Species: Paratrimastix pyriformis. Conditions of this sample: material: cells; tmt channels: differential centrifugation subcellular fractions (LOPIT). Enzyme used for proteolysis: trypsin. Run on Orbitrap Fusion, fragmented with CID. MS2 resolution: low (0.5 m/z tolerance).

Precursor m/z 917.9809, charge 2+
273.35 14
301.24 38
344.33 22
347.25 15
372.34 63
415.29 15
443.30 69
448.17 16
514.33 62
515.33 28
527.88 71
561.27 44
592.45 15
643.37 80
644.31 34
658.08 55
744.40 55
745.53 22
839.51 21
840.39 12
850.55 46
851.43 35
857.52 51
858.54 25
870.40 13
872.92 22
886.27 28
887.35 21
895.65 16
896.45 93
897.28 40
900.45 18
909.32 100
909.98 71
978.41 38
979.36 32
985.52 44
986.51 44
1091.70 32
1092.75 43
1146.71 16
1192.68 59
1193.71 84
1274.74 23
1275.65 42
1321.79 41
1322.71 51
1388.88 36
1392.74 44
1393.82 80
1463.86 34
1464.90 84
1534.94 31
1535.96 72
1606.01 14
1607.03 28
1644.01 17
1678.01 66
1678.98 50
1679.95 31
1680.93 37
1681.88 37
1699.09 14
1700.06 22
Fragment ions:
909.32	p-H2O++
643.37	b5
443.30	b3
372.34	b2
514.33	b4
1192.68	y10
744.40	b6
857.52	b7
850.55	y7
985.52	b8
561.27	y5
1392.74	y12
1321.79	y11
301.24	b1
978.41	y8
1463.86	y13
644.31	b5 iso1
1091.70	y9
1534.94	y14
515.33	b4 iso1
858.54	b7 iso1
1274.74	b10
344.33	a2
745.53	b6 iso1
839.51	b7-H2O
448.17	y4
415.29	a3
347.25	y3
273.35	a1
840.39	b7-H2O iso1
Peptide candidates: {"(tmt)-AAAAETLQC(cam)ELTTAR": 0.99}
Modifications: a TMT 6/10/11-plex tag on the N-terminus and carbamidomethylation on C9
Calculated monoisotopic mass: 1833.9458 Da
Share of listed intensity explained: 46%
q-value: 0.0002
Measured neutral mass: 1833.947 Da
Residues the ladder does not order: C9-E10, T13-R15